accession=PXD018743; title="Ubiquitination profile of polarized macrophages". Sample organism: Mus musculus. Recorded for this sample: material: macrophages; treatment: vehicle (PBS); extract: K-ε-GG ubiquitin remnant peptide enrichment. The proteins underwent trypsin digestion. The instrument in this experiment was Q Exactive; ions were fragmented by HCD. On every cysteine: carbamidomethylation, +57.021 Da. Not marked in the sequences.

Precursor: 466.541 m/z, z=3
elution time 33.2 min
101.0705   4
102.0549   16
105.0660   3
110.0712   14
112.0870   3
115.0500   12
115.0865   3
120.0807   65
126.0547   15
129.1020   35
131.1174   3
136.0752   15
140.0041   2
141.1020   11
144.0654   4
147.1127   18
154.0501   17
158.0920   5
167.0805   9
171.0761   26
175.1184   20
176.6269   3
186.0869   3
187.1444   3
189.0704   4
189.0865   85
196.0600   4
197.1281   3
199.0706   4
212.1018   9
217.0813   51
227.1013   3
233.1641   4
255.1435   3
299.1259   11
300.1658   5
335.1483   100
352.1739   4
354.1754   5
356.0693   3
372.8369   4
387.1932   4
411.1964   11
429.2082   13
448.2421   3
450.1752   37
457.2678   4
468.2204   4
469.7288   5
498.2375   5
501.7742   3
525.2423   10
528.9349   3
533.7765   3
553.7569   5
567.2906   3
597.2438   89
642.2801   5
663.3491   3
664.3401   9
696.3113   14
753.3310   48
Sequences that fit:
  SEEGK(+114.04)GVFDCR | very strong
Chemical formula: C56H88N18O22S | Explained intensity: 65% | Cleavages seen: 8 of 10 | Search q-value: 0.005 | Source protein: ATP-dependent 6-phosphofructokinase, platelet type (Pfkp, Q9WUA3) | Position in protein: 654-664 | Taxon: Mus musculus | Precursor neutral mass: 1396.601 Da
Explained peaks:
335.1483: y2
597.2438: y4
189.0865: a2
120.0807: immonium F
217.0813: b2
753.3310: y6
450.1752: y3
175.1184: y1
102.0549: immonium E
696.3113: y5
429.2082: int EGK(+114.04)
299.1259: y4++
411.1964: int EGK(+114.04)-H2O
158.0920: y1-NH3
498.2375: y7++
300.1658: int GK(+114.04)
199.0706: b2-H2O
112.0870: immonium R-NH3